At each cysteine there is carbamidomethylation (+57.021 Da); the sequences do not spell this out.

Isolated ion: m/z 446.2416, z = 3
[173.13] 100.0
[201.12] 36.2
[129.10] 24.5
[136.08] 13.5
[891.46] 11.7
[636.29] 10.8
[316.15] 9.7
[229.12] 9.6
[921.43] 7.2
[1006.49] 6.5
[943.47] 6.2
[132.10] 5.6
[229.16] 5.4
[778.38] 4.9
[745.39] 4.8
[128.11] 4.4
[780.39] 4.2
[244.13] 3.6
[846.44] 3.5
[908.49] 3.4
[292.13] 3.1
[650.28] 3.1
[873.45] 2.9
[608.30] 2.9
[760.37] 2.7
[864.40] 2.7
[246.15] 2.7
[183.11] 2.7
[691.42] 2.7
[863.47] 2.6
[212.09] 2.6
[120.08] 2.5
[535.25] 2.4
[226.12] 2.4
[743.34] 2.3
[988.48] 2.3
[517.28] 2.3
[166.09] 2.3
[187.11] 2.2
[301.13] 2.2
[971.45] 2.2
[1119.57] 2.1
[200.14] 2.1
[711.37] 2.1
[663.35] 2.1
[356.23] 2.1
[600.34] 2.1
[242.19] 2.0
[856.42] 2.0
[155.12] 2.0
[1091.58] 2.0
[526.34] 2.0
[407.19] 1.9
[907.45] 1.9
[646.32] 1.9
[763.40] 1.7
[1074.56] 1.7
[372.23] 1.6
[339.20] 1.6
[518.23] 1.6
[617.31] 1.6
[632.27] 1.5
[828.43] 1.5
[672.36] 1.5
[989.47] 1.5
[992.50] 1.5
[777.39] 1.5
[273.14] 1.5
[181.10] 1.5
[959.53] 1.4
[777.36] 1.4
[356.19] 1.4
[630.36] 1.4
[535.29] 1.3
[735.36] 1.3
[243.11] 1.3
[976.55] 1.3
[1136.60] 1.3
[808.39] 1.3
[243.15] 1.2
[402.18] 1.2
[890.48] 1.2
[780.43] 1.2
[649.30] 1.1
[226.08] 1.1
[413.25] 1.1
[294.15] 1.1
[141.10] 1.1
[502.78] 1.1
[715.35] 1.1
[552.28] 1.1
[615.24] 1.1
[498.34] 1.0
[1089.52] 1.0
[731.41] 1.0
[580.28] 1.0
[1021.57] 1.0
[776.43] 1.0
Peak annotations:
y(1): 132.10
imm(Y): 136.08
a(2): 173.13
b(2)-H2O: 183.11
b(2): 201.12
y(2)-NH3: 229.12
int LK: 242.19
int QN: 243.11
int KD: 244.13
y(2): 246.15
int YQ: 292.13
b(3): 316.15
y(3)-H2O: 356.19
int KDK: 372.23
int DKY: 407.19
y(8)-NH3 2+: 502.78
int DKYQ: 535.25
int KDKY: 535.29
b(6): 672.36
y(6): 780.39
y(7)-H2O: 890.48
y(7)-NH3: 891.46
y(7): 908.49
y(8): 1021.57
b(9)-NH3: 1074.56
b(9): 1091.58
y(9)-NH3: 1119.57
y(9): 1136.60
Best hit: SIDLKDKYQNL
Assignment confidence: confident
PTMs: none
Formula: C59H97N15O20
Calculated mass: 1335.7034 Da
Explained intensity: 56%
Cleavages seen: 7 of 10
Protein match: Chaperonin homolog Hsp-60, mitochondrial (hsp-60, P50140)
Position in protein: 74-84
Organism: Caenorhabditis elegans
Residues the ladder does not order: S1-I2, K7-Q9

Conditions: In terms of species, the sample is from Caenorhabditis elegans. Conditions of this sample: strain: syp-4::ha(ie29); gfp::cosa-1(meIs8); genotype: HA-tagged SYP-4, GFP-tagged COSA-1; material: meiotic nuclei from germline; time: young adult (48 hours after L1); medium: peptone-enriched nematode growth medium with E. coli OP50; treatment: bait: anti-HA antibody (SYP-4::HA); extract: anti-HA immunoprecipitation, in-gel digestion. Proteolysis was carried out with chymotrypsin.